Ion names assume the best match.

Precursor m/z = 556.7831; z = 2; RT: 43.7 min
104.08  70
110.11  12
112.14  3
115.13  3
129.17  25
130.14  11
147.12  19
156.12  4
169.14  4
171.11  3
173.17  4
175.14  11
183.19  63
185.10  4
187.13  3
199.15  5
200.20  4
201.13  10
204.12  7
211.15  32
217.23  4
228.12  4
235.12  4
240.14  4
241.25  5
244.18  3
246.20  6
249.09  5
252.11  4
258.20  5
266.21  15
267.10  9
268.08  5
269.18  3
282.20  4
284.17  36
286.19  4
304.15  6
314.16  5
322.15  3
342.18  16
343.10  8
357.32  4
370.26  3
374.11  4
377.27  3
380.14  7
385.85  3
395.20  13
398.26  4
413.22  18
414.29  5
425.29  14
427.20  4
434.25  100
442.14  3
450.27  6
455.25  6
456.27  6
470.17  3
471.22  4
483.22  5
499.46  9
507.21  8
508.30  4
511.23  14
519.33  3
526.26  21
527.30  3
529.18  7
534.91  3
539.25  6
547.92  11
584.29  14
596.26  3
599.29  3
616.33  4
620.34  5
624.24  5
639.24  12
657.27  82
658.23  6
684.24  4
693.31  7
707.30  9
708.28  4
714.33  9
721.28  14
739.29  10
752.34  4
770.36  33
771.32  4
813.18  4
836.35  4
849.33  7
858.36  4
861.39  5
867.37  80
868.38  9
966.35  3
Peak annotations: 147.12 (y1 +K), 284.17 (y2 +H), 413.22 (y3 +E), 526.26 (y4 +I), 657.27 (y5 +M), 770.36 (y6 +I), 867.37 (y7 +P), 434.25 (y7^2+), 115.13 (b2 +GG), 246.20 (b3 +M), 966.35 (b9), 266.21 (y2-H2O), 395.20 (y3-H2O), 639.24 (y5-H2O), 752.34 (y6-H2O), 425.29 (y7-H2O^2+), 228.12 (b3-H2O), 547.92 (precursor-H2O^2+), 104.08 (imm(M)), 110.11 (imm(H)), 414.29 (y3 M+1), 527.30 (y4 M+1), 658.23 (y5 M+1), 771.32 (y6 M+1), 868.38 (y7 M+1)
Best hit: GGMPIMIEHK (near certain)
Mods: none
Calculated mass: 1111.5518 Da
Precursor error: -0.2 ppm
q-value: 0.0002
Protein: Uncharacterized protein (SPN3US_0099, G5DEJ2)
Location: 34-43
Organism: Salmonella phage

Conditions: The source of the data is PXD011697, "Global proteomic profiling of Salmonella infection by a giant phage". The material is from Salmonella phage SPN3US. Recorded for this sample: material: cells; medium: M9CA medium with glucose. Digestion was done with trypsin. MS used: Orbitrap Fusion Lumos. Expect fragment mass errors of up to 0.5 m/z.